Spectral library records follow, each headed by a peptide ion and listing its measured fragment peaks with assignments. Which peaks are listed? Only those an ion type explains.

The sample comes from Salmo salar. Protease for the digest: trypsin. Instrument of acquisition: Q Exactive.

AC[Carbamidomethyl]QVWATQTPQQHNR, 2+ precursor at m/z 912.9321
[232.074] 285 (b2)
[289.160] 199 (y2)
[360.131] 944 (b3)
[426.219] 233 (y3)
[485.251] 180 (internal QVWA)
[762.367] 188 (y6-NH3)
[779.388] 923 (y6)
[880.443] 357 (y7)
[1109.546] 898 (y9)
[1180.573] 860 (y10)
[1366.660] 999 (y11)
Chance of being right: 0.99

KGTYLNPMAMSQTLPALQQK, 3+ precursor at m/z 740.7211
[169.097] 127 (b2-NH3)
[258.145] 146 (y2-NH3)
[282.181] 110 (internal LPA)
[342.706] 174 (y6++)
[385.220] 125 (y3-H2O)
[386.203] 143 (y3-NH3)
[403.232] 49 (y3)
[410.240] 135 (internal PALQ)
[488.750] 29 (b9++)
[516.313] 121 (y4)
[538.298] 95 (internal PALQQ)
[563.320] 43 (b5)
[587.352] 38 (y5)
[660.337] 171 (b6-NH3)
[667.387] 35 (y6-NH3)
[677.363] 330 (b6)
[684.404] 999 (y6)
[797.481] 106 (y7)
[898.530] 164 (y8)
[905.450] 169 (b8)
[976.495] 367 (b9)
[1107.527] 131 (b10)
[1113.634] 34 (y10)
[1194.557] 37 (b11)
Chance of being right: 0.99

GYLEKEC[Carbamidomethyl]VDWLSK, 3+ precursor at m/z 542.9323
[159.091] 114 (immonium W)
[193.097] 999 (a2)
[221.092] 166 (b2)
[234.144] 303 (y2)
[347.227] 100 (y3)
[375.132] 44 (internal C[Carbamidomethyl]VD)
[387.189] 40 (internal EKE)
[415.195] 35 (internal DWL)
[445.209] 34 (b4-H2O)
[500.269] 44 (internal LEKE)
[533.307] 185 (y4)
[582.789] 149 (y9++)
[638.305] 71 (y10-H2O++)
[648.332] 161 (y5)
[703.855] 91 (y11++)
[747.398] 53 (y6)
[907.434] 141 (y7)
[1018.453] 56 (y8-H2O)
[1036.474] 175 (y8)
[1164.572] 68 (y9)
Chance of being right: 0.99